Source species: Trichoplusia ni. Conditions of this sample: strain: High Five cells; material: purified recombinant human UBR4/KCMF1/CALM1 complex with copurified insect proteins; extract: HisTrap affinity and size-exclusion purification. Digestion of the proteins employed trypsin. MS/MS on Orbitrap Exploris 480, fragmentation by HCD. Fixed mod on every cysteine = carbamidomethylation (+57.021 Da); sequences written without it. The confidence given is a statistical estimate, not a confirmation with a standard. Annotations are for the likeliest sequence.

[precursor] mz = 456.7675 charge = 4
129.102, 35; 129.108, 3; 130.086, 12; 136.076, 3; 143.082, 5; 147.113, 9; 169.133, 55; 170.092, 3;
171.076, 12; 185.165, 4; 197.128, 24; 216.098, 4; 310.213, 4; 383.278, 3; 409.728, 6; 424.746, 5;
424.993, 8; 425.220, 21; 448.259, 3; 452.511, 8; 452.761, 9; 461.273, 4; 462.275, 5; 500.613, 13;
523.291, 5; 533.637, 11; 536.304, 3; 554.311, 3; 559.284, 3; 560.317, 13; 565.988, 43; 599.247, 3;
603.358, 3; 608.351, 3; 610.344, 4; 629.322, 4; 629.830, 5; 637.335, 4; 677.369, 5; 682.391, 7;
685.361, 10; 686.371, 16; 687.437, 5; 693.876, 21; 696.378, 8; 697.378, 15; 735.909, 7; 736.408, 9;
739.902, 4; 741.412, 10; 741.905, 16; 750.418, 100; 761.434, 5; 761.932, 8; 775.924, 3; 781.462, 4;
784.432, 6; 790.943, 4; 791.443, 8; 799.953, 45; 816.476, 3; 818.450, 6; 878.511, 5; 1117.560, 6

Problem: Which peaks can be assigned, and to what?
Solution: 147.113 [y1], 603.358 [y5], 818.450 [y7], 409.728 [y7²⁺], 1117.560 [y10], 559.284 [y10²⁺], 637.335 [y11²⁺], 693.876 [y12²⁺], 750.418 [y13²⁺], 500.613 [y13³⁺], 799.953 [y14²⁺], 533.637 [y14³⁺], 565.988 [y15³⁺], 424.746 [y15⁴⁺], 536.304 [b14³⁺], 129.102 [y1-H2O], 130.086 [y1-NH3], 685.361 [y12-NH3²⁺], 741.412 [y13-H2O²⁺], 741.905 [y13-NH3²⁺], 790.943 [y14-H2O²⁺], 791.443 [y14-NH3²⁺], 452.511 [precursor-NH3⁴⁺], 169.133 [internal-PV-CO], 197.128 [internal-PV], 216.098 [internal-NT], 310.213 [internal-PVL], 383.278 [internal-LLR], 424.993 [y15⁴⁺ iso1], 452.761 [precursor-NH3⁴⁺ iso1]

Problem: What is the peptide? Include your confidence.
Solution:
1. KPVLLRPSDNTTRQAK 99%